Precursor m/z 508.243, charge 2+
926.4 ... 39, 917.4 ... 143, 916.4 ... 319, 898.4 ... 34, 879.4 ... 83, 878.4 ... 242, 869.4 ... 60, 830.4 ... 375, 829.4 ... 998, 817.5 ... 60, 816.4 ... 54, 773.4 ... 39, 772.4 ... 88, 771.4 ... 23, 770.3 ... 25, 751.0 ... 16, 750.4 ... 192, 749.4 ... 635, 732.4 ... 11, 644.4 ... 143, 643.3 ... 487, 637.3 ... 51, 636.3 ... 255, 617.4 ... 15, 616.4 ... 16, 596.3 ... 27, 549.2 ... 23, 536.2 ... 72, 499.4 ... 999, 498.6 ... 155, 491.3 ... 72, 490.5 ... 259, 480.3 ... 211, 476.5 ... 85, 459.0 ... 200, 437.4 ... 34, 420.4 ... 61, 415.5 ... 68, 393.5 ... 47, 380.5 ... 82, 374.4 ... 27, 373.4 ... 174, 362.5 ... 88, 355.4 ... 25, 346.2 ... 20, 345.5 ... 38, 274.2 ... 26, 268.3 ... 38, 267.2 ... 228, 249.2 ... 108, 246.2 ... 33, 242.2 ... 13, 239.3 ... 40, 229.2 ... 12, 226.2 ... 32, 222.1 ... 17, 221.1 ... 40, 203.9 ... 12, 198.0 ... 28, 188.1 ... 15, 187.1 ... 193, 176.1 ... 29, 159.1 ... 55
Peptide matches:
* VSGEYSM[Oxidation]VK (99%)
Elemental formula: C43H70N10O16S
Cleavages seen: 7 of 8
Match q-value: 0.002
From protein: Delta-aminolevulinic acid dehydratase (hemB, P77969)
Position in protein: 276-284
Fragment matches: 246.2 -> y2; 480.3 -> y4; 643.3 -> y5; 772.4 -> y6; 829.4 -> y7; 916.4 -> y8; 459.0 -> y8²⁺; 187.1 -> b2; 536.2 -> b5; 770.3 -> b7; 869.4 -> b8; 229.2 -> y2-NH3; 898.4 -> y8-H2O; 226.2 -> b3-H2O; 159.1 -> a2; 499.4 -> parent-H2O²⁺; 644.4 -> y5+i; 773.4 -> y6+i; 830.4 -> y7+i; 917.4 -> y8+i

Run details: The specimen is from Synechocystis sp. PCC 6803. The study characterises SliP4, a 37-amino-acid high-light-induced protein of Synechocystis sp. PCC 6803, and its association with photosystem I, photosystem II and NDH1 complexes. FLAG-tagged SliP4 and associated proteins were purified from wild-type, PSI-less and PSII-less backgrounds, separated by native and SDS gels, and gel bands or spots were identified by mass spectrometry. Digestion was done with trypsin. Data were collected on LTQ Orbitrap Velos. The fragment scans are low resolution (about ±0.5 m/z).